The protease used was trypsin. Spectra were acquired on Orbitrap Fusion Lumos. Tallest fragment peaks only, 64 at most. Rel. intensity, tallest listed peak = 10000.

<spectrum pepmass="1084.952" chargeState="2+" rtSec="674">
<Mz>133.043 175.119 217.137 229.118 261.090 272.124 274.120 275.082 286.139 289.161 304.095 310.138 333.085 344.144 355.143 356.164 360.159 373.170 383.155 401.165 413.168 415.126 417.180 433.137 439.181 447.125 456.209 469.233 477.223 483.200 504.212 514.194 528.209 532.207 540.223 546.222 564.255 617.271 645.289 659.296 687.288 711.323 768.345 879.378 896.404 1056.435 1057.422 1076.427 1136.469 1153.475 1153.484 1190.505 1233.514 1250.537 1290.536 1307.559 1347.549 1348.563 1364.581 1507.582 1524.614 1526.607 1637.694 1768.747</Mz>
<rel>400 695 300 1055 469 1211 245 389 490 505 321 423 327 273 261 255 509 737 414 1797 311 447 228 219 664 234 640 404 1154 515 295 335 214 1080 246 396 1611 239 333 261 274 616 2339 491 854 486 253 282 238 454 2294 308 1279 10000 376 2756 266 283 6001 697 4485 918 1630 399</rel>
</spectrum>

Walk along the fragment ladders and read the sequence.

The precursor is at m/z 1084.952, its charge is 2+, and its neutral mass is 2167.889 Da.

y series, C-terminal residue first, counted from water plus a proton (19.018):
y1 175.119: +156.101 = R
y2 289.161: +114.042 = N
y4 477.223: +188.062 = perhaps G + M, or S + T (order unknown)
y5 564.255: +87.032 = S
y6 711.323: +147.068 = F
y7 768.345: +57.022 = G
y8 896.404: +128.059 = Q
y9 1056.435: +160.031 = C(+57.02)
y10 1153.484: +97.049 = P
y11 1250.537: +97.053 = P
y12 1307.559: +57.022 = G
y13 1364.581: +57.022 = G
y14 1524.614: +160.033 = C(+57.02)
y15 1637.694: +113.080 = L/I
y16 1768.747: +131.053 = M
From the last y ion to the whole peptide (MH+): 400.15 = an unread stretch

b ladder (N-terminus first), start = proton (1.007):
b(n) 272.124: +271.117 = perhaps D + R (order unknown)
b(n) 401.165: +129.041 = E
b(n) 532.207: +131.042 = M
b(n) 645.289: +113.082 = L/I

That gives [271.117 Da]EMLC(+57.02)GGPPC(+57.02)QGFS[188.062 Da]NR; these steps do not settle the rest. L is written for L/I.

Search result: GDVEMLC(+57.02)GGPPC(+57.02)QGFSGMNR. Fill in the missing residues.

271.117 Da is GDV, whose residues add up to 271.117.
188.062 Da is GM, whose residues add up to 188.062.
Its calculated mass is 2167.891 Da, and the precursor gives 2167.889.

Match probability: 99%
Marked peaks:
ion	m/z
y(1) +R	175.119
y(2) +N	289.161
y(4) +GM	477.223
y(5) +S	564.255
y(6) +F	711.323
y(7) +G	768.345
y(8) +Q	896.404
y(9) +C(+57.02)	1056.435
y(10) +P	1153.484
y(11) +P	1250.537
y(12) +G	1307.559
y(13) +G	1364.581
y(14) +C(+57.02)	1524.614
y(15) +L	1637.694
y(16) +M	1768.747
b(3) +GDV	272.124
b(4) +E	401.165
b(5) +M	532.207
b(6) +L	645.289
y(8)-NH3	879.378
y(10)-NH3	1136.469
y(11)-NH3	1233.514
y(12)-NH3	1290.536
y(13)-NH3	1347.549
y(14)-NH3	1507.582
b(4)-H2O	383.155
b(5)-H2O	514.194
a(4)	373.170
a(5)	504.212
internal VE	229.118
internal EM	261.090
internal LC(+57.02)	274.120
internal C(+57.02)GG	275.082
internal DVE	344.144
internal PPC(+57.02)	355.143
internal VEM	360.159
internal PPC(+57.02)Q	483.200
internal PPC(+57.02)QG	540.223
internal PPC(+57.02)QGF	687.288
imm(C(cam))	133.043
y(13)-NH3 13C	1348.563